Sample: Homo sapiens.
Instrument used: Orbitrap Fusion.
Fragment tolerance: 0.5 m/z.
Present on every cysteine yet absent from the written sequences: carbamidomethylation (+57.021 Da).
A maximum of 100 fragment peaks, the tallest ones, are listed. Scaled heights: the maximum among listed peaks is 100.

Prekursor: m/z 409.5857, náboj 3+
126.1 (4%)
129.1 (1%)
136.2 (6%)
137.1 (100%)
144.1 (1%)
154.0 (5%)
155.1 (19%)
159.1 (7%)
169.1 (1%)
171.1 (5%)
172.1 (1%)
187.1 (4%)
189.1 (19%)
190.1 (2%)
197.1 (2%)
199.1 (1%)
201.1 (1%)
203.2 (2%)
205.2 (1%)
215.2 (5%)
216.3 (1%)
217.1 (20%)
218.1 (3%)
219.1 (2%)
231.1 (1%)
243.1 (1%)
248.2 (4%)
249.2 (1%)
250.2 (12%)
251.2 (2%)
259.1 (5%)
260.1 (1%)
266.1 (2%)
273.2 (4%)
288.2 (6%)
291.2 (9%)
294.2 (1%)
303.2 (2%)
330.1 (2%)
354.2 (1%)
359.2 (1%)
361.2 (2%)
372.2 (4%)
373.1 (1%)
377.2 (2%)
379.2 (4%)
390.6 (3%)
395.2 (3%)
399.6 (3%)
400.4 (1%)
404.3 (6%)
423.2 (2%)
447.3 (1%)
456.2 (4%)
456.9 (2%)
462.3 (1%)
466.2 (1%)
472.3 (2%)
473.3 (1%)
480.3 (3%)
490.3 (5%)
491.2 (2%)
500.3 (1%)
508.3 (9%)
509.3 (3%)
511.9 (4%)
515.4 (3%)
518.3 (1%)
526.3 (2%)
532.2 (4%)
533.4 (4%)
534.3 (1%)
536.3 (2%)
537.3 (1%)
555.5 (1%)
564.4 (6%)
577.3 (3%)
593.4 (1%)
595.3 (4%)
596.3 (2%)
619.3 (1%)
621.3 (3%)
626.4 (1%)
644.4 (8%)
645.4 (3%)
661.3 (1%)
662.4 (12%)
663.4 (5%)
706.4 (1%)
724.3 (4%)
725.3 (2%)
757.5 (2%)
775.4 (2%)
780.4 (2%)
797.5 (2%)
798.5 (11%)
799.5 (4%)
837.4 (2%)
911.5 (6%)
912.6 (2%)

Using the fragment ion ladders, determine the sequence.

For precursor m/z 409.5857 and charge 3+: neutral mass 1225.735 Da.

Starting from water plus a proton (19.018), the y series reads from the C-terminus:
y 155.1: +136.1 = a gap that this step does not resolve
y 291.2: +136.1 = a gap that this step does not resolve
y 404.3: +113.1 = L/I
y 533.4: +129.1 = E
y 662.4: +129.0 = E
y 798.5: +136.1 = a gap that this step does not resolve
y 911.5: +113.0 = L/I
Subtract the last y ion from the whole peptide (MH+): 315.2 = a gap that may be E + W (this step gives no order)

Reading, N- to C-terminus: [315.2 Da]L[136.1 Da]EEL[136.1 Da][136.1 Da] (unresolved stretches are given as masses). L stands for leucine or isoleucine, which have the same mass.

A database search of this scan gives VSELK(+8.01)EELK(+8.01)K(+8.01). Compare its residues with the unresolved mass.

- VSE: calculated 315.143, observed 315.2
- K(+8.01): calculated 136.109, observed 136.1
- K(+8.01): calculated 136.109, observed 136.1
- K(+8.01): calculated 136.109, observed 136.1
The peptide's calculated mass is 1225.734 Da.

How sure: very strong
Peaks accounted for: {"y1": 155.1, "y2": 291.2, "y3": 404.3, "y4": 533.4, "y5": 662.4, "y6": 798.5, "y7": 911.5, "y9²⁺": 564.4, "b2": 187.1, "y1-H2O": 137.1, "y2-H2O": 273.2, "y4-H2O": 515.4, "y5-H2O": 644.4, "a2": 159.1, "a3": 288.2, "y4+i": 534.3, "y5+i": 663.4, "y6+i": 799.5, "y7+i": 912.6}